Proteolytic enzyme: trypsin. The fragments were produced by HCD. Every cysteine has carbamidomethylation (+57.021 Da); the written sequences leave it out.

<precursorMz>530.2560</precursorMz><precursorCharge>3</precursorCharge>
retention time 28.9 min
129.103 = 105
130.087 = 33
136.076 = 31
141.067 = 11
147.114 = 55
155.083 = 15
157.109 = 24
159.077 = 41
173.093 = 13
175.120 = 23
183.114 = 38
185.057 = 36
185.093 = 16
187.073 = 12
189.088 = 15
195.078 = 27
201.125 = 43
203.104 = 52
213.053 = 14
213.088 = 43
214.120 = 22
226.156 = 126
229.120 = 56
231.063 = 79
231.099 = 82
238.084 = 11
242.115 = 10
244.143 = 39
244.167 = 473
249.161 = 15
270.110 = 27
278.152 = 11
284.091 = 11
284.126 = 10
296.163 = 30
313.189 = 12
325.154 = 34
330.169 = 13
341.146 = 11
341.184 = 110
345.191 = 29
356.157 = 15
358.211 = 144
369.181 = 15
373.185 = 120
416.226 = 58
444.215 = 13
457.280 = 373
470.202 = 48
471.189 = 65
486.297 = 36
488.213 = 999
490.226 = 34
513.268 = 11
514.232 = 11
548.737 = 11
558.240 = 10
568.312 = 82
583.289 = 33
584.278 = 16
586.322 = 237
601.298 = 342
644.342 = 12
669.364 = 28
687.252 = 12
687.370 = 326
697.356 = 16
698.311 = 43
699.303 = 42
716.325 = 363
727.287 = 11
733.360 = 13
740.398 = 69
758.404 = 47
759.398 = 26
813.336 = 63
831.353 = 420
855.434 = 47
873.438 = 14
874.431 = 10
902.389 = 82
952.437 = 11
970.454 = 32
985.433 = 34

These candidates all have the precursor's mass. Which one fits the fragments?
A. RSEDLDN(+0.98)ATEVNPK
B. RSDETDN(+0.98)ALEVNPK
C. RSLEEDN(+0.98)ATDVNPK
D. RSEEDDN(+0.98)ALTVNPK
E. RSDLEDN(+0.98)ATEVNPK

Option A: RSEDLDN(+0.98)ATEVNPK. Series b and y, matched ions: 15 for A, 7 for B, 5 for C, 6 for D and 13 for E.

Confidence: 0.99
Assignments: 147.114 is y1, 244.167 is y2, 358.211 is y3, 457.280 is y4, 586.322 is y5, 687.370 is y6, 758.404 is y7, 873.438 is y8, 244.143 is b2, 373.185 is b3, 488.213 is b4, 601.298 is b5, 716.325 is b6, 831.353 is b7, 902.389 is b8, 129.103 is y1-H2O, 130.087 is y1-NH3, 226.156 is y2-H2O, 341.184 is y3-NH3, 568.312 is y5-H2O, 669.364 is y6-H2O, 740.398 is y7-H2O, 970.454 is y9-H2O, 356.157 is b3-NH3, 470.202 is b4-H2O, 471.189 is b4-NH3, 583.289 is b5-H2O, 698.311 is b6-H2O, 699.303 is b6-NH3, 813.336 is b7-H2O, 985.433 is b9-H2O, 345.191 is a3, 155.083 is internal AT-H2O, 159.077 is internal N(+0.98)A-CO, 173.093 is internal AT, 187.073 is internal N(+0.98)A, 201.125 is internal DL-CO, 203.104 is internal TE-CO, 213.088 is internal TE-H2O, 214.120 is internal VN, 229.120 is internal DL, 231.063 is internal DN(+0.98), 231.099 is internal TE, 330.169 is internal TEV, 444.215 is internal TEVN